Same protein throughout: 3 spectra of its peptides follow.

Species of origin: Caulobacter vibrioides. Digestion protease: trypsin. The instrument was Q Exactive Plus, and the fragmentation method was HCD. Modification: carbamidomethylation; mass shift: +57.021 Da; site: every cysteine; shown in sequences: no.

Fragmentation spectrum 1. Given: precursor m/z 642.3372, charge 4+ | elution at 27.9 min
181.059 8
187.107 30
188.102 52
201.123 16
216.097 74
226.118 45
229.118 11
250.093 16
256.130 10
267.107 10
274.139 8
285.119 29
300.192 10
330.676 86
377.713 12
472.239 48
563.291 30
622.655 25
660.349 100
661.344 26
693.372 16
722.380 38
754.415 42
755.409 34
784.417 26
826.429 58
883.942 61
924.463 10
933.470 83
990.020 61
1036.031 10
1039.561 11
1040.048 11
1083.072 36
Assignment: NTSVSVLVDGKERETYKPPYGAR, 0.99
Explained peaks: 660.35 is y6; 330.68 is y6²⁺; 933.47 is y16²⁺; 216.10 is b2; 883.94 is y15²⁺; 990.02 is y17²⁺; 826.43 is y14²⁺; 188.10 is a2; 722.38 is y19³⁺; 1083.07 is y19²⁺; 755.41 is y20³⁺; 563.29 is y5; 187.11 is SV internal; 285.12 is b3-H2O; 784.42 is y21³⁺; 622.66 is y16³⁺; 693.37 is b13²⁺; 1039.56 is y18²⁺; 256.13 is SVS-H2O internal; 300.19 is SVL internal; 924.46 is y16-H2O²⁺; 274.14 is SVS internal

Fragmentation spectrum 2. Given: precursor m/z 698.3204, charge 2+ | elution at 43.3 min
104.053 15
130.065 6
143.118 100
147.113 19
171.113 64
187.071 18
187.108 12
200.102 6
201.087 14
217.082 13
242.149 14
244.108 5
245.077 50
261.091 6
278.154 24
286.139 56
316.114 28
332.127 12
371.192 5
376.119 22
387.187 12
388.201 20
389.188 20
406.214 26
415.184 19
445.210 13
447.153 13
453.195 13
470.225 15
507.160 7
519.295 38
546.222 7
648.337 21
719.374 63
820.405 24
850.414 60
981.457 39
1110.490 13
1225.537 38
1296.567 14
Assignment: VADEMMAELQMK, 0.99
Explained peaks: 143.12 is a2; 171.11 is b2; 719.37 is y6; 850.41 is y7; 286.14 is b3; 245.08 is DE internal; 981.46 is y8; 519.30 is y4; 316.11 is ADE internal; 406.21 is y3; 278.15 is y2; 376.12 is DEM internal; 648.34 is y5; 389.19 is y3-NH3; 388.20 is y3-H2O; 147.11 is y1; 415.18 is b4; 187.07 is AD internal; 104.05 is immonium M; 242.15 is LQ internal; 1296.57 is y11; 201.09 is AE internal; 447.15 is ADEM internal; 445.21 is MAEL internal; 1110.49 is y9; 217.08 is DE-CO internal; 332.13 is MAE internal; 387.19 is a4; 507.16 is DEMM internal; 546.22 is b5; 261.09 is EM internal; 371.19 is ELQ internal

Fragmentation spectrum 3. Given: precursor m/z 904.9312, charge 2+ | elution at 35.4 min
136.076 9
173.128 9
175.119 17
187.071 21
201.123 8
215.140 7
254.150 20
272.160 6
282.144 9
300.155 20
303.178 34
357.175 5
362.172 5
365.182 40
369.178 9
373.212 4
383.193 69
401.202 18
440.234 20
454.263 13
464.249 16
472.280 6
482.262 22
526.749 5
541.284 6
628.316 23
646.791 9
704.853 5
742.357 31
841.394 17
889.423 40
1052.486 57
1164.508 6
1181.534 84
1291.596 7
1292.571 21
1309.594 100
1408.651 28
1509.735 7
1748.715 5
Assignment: EGLTVQEYFNSTHGAR, 0.99
Explained peaks: 1309.59 is y11; 1181.53 is b10; 383.19 is b4-H2O; 1052.49 is y9; 889.42 is y8; 303.18 is y3; 742.36 is y7; 1408.65 is y12; 628.32 is y6; 482.26 is b5-H2O; 187.07 is b2; 1292.57 is y11-NH3; 300.16 is b3; 440.23 is y4; 401.20 is b4; 175.12 is y1; 173.13 is TV-CO internal; 646.79 is y11-NH3²⁺; 282.14 is b3-H2O; 136.08 is immonium Y; 201.12 is TV internal; 1291.60 is y11-H2O; 215.14 is LT internal; 1164.51 is b10-NH3; 272.16 is a3; 541.28 is y5; 357.18 is VQE internal; 526.75 is y9²⁺

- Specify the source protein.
  DNA-directed RNA polymerase subunit beta' (rpoC, Q9AAU1).

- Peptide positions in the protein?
  VADEMMAELQMK (693-704), EGLTVQEYFNSTHGAR (761-776), NTSVSVLVDGKERETYKPPYGAR (973-995).

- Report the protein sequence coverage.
  Coverage: 51 of 1396 residues, 4%.